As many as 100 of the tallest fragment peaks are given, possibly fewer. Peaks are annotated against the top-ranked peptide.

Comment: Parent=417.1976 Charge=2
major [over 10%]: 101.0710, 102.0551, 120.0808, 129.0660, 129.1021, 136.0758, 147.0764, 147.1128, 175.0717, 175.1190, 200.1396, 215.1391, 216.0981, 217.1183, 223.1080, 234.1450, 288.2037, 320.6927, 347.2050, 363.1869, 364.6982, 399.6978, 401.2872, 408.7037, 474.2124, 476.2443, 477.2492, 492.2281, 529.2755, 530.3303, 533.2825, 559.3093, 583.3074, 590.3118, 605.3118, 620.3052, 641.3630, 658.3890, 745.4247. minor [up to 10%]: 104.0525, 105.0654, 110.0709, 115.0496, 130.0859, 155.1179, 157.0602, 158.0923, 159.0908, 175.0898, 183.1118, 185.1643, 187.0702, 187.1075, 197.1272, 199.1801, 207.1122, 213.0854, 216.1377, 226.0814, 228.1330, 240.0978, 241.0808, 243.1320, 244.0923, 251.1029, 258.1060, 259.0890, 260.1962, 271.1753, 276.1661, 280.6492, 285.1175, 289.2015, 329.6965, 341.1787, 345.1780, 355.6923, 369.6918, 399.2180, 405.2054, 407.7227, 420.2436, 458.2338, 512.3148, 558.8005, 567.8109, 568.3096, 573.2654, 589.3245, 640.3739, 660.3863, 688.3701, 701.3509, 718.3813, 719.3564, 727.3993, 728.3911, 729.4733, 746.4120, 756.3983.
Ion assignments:
175.1190,y1
590.3118,y5
102.0551,imm E
347.2050,y3
533.2825,y4
216.0981,a3
159.0908,imm W
276.1661,y2
115.0496,b2
719.3564,y6
158.0923,y1-NH3
244.0923,b3
226.0814,b3-H2O
Assignment: GGEGWATR
P(correct): 0.90
PTMs: none
Elemental formula: C35H52N12O12
Precursor mass error: -2.5 ppm
Matched intensity: 14%
Backbone bonds with an ion: 6 of 7
Source protein: 3-keto-alpha-glucoside-1,2-lyase/3-keto-2-hydroxy-glucal hydratase domain-containing protein (Celly_1915, F0RD37)
Position in protein: 105-112
Organism: Cellulophaga lytica
Order not shown by the fragments: none
Likely co-fragmented peptide: SSQEILR/2 at m/z 416.73, with b2 175.0717, y2 288.2037, y3 401.2872, y4 530.3303, y5 658.3890, y6 745.4247

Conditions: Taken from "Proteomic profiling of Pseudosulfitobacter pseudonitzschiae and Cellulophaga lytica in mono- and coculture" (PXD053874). Organisms in this study: Cellulophaga lytica and Pseudosulfitobacter pseudonitzschiae. The sample: material: cells from agar colonies; medium: RMAR agar (1.2% agar). Digestion protease: trypsin. The instrument in this experiment was Orbitrap Exploris 480; ions were fragmented by HCD.